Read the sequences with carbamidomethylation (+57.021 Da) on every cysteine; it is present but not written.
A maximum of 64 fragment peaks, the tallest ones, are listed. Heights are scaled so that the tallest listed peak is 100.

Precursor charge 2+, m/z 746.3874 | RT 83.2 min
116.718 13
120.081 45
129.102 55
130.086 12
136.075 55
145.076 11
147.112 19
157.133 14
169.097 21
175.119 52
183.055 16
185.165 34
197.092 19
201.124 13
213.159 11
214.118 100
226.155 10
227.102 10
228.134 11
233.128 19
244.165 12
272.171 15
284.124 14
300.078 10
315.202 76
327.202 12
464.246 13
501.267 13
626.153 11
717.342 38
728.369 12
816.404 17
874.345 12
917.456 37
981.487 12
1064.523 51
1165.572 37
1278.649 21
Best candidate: VNLTFTVSEGEPAK
Match confidence: near certain
Alternative assignments: none found
Modifications: none | Monoisotopic mass: 1490.7617 Da | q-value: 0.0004 | Neutral mass: 1490.760 Da | Residues whose order the peaks leave open: V1-N2, S8-E9, G10-E11, P12-A13
Annotation: immonium F at 120.081, y1-H2O at 129.102, y1-NH3 at 130.086, y1 at 147.112, internal PA at 169.097, b2-NH3 at 197.092, y2-NH3 at 201.124, b2 at 214.118, internal EP at 227.102, internal NL at 228.134, internal GEP at 284.124, y3 at 315.202, b3 at 327.202, y5 at 501.267, y7 at 717.342, y8 at 816.404, y9 at 917.456, y10 at 1064.523, y11 at 1165.572, y12 at 1278.649

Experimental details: Proteins were digested with trypsin. Mass spectrometer: Q Exactive HF.